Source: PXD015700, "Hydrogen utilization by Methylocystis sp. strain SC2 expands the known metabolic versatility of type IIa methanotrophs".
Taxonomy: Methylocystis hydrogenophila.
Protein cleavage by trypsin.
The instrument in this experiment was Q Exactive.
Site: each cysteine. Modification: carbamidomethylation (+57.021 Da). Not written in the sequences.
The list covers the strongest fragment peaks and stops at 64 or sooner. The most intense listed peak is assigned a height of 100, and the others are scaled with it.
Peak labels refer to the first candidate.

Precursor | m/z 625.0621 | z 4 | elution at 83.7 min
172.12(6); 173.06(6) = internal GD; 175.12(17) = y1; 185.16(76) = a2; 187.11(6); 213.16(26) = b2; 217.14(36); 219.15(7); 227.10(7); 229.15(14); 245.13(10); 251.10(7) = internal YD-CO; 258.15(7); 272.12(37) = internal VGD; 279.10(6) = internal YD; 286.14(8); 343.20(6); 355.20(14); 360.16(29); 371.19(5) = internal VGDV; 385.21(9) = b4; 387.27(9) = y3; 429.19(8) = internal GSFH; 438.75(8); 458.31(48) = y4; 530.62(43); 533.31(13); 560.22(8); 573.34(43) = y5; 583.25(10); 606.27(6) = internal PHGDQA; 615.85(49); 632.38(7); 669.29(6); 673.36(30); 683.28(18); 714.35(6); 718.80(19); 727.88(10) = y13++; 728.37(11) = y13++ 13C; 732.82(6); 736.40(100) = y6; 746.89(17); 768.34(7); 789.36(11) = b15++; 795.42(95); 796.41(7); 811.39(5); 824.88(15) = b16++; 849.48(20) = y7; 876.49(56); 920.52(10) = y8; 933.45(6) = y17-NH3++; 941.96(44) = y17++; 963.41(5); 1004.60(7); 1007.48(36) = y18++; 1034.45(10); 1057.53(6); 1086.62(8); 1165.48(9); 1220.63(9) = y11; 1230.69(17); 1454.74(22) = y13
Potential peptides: {"IVGDVMGSFHPHGDQAIYDALVR": 0.99}
PTMs: none
Elemental formula: C111H169N31O33S
Intensity explained: 49%
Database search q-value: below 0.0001
From protein: DNA topoisomerase 4 subunit A (parC, A0ABX6EJZ8)
Residues: 82-104
Residues the ladder does not order: I1-V2, G3-D4, G7-H10, P11-H12, G13-Q15, L21-V22